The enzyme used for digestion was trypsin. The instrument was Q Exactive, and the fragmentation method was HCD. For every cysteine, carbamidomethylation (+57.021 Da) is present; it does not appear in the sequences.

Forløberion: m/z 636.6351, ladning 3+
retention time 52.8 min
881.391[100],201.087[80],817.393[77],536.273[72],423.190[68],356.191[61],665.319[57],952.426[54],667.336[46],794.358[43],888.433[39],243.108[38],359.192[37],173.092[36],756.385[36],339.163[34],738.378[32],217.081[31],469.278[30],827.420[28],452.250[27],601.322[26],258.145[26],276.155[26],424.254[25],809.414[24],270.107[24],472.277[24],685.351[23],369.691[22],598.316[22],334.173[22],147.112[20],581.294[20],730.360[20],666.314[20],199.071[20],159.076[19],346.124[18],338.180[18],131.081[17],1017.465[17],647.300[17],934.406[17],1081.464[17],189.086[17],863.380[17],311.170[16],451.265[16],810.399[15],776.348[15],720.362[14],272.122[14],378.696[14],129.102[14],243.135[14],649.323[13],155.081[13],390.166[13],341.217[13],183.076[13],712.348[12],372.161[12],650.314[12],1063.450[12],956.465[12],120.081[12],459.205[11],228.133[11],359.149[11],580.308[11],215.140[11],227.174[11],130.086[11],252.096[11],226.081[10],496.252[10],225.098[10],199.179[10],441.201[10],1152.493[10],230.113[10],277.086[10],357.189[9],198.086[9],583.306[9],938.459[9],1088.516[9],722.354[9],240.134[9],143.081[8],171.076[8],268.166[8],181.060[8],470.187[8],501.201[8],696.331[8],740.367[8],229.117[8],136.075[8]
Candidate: QNLIESAAEASEELM[+15.9949]EK
ID confidence: firm, 99%
Calculated mass: 1906.8830 Da
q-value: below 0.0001
Neutral mass: 1906.883 Da
Order not shown by the fragments: Q1-N2
Assignments:
- y1-H2O+, 129.102
- y1-NH3+, 130.086
- SA-CO internal, 131.081
- AA internal, 143.081
- y1+, 147.112
- SA internal, 159.076
- AE-CO internal, 173.092
- AE-H2O internal, 183.076
- ES-CO internal, 189.086
- ES-H2O internal, 199.071
- LI-CO internal, 199.179
- AE internal, 201.087
- IE-CO internal, 215.140
- ES internal, 217.081
- b2-H2O+, 225.098
- b2-NH3+, 226.081
- LI internal, 227.174
- NL internal, 228.133
- SAA internal, 230.113
- b2+, 243.108
- IE internal, 243.135
- y2-H2O+, 258.145
- AAE internal, 272.122
- y2+, 276.155
- M[+15.9949]E internal, 277.086
- b3-H2O+, 338.180
- b3-NH3+, 339.163
- NLI internal, 341.217
- SEE internal, 346.124
- b3+, 356.191
- y3-CH4SO+, 359.192
- ELM[+15.9949] internal, 390.166
- y3+, 423.190
- y7++, 441.201
- b4-H2O+, 451.265
- b4-NH3+, 452.250
- SEEL internal, 459.205
- b4+, 469.278
- y4-CH4SO+, 472.277
- y4+, 536.273
- b5-H2O+, 580.308
- b5-NH3+, 581.294
- b5+, 598.316
- y5-H2O+, 647.300
- y5+, 665.319
- b6-H2O+, 667.336
- b6+, 685.351
- y6-CH4SO+, 730.360
- b7-H2O+, 738.378
- b7+, 756.385
- y6-H2O+, 776.348
- y6+, 794.358
- b8-H2O+, 809.414
- b8-NH3+, 810.399
- y7-CH4SO+, 817.393
- b8+, 827.420
- y7-H2O+, 863.380
- y7+, 881.391
- y8-CH4SO+, 888.433
- y8-H2O+, 934.406
- b9-H2O+, 938.459
- y8+, 952.426
- b9+, 956.465
- y9-CH4SO+, 1017.465
- y9-H2O+, 1063.450
- y9+, 1081.464
- y10+, 1152.493